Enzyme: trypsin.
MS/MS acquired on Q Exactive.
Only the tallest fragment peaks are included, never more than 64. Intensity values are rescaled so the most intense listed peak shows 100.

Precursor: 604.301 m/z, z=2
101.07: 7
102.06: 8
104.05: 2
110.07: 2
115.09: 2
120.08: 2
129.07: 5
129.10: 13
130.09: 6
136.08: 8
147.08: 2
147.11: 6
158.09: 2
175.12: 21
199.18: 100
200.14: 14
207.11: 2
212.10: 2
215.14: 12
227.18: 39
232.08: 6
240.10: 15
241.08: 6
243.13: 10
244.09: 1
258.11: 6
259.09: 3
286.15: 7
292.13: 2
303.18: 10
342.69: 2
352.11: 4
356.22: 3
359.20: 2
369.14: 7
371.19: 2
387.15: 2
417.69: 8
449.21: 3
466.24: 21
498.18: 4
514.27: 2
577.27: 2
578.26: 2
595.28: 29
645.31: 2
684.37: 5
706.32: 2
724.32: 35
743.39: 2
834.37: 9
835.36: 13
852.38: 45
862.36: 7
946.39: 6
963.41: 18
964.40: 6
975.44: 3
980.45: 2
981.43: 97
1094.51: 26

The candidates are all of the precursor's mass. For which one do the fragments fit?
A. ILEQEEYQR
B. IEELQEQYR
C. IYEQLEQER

A, which is ILEQEEYQR.

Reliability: confident, 99%
Peak annotations:
175.12	y1
303.18	y2
466.24	y3
595.28	y4
724.32	y5
852.38	y6
981.43	y7
1094.51	y8
227.18	b2
356.22	b3
158.09	y1-NH3
286.15	y2-NH3
449.21	y3-NH3
577.27	y4-H2O
578.26	y4-NH3
706.32	y5-H2O
834.37	y6-H2O
835.36	y6-NH3
417.69	y6-H2O++
963.41	y7-H2O
964.40	y7-NH3
199.18	a2
215.14	int(LE-CO)
240.10	int(EQ-H2O)
241.08	int(EE-H2O)
243.13	int(LE)
258.11	int(EQ)
259.09	int(EE)
292.13	int(YQ)
369.14	int(EQE-H2O)
371.19	int(LEQ)
387.15	int(EQE)
101.07	Imm-Q
102.06	Imm-E
136.08	Imm-Y